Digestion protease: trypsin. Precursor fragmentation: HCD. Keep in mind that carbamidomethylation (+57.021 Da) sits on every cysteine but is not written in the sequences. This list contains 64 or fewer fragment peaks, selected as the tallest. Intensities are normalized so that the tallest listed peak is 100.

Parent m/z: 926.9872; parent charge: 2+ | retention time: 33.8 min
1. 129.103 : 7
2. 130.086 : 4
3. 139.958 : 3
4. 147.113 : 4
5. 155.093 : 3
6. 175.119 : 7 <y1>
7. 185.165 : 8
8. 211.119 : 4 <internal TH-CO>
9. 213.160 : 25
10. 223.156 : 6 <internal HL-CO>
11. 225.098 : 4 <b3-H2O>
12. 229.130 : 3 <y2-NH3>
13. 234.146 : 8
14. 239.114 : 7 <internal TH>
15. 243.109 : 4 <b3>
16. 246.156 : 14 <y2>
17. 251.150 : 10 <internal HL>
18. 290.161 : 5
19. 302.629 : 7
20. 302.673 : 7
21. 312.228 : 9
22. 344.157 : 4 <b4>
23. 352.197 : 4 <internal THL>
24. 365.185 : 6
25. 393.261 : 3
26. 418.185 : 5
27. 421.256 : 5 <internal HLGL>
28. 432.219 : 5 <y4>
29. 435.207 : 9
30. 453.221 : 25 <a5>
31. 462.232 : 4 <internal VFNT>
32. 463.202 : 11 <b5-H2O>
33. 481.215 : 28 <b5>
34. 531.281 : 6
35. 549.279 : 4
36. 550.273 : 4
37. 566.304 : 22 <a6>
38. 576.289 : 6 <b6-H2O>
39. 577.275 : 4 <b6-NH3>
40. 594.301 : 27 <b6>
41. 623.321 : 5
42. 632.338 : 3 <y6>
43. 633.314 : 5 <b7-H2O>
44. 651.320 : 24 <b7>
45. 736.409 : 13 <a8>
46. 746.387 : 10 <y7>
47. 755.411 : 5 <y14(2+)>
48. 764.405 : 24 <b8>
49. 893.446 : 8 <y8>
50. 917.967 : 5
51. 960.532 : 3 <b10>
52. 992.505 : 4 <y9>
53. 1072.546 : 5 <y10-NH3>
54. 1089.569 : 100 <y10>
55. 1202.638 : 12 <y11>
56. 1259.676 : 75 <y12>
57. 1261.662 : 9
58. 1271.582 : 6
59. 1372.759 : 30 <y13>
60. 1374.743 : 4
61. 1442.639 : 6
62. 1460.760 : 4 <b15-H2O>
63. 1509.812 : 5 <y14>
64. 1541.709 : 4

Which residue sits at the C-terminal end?
Arginine, symbol R.

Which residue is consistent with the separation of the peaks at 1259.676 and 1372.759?
The gap is 113.083, which matches leucine or isoleucine (L/I), residue mass 113.084.

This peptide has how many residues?
The peptide is 18 residues long.

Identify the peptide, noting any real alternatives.
#1 GGQTHLGLPVFNTVGEAR (prob. 99%)

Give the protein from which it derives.
Succinate--CoA ligase [ADP/GDP-forming] subunit alpha, mitochondrial (EmuJ_001199000, A0A068XYV5), residues 70 to 87.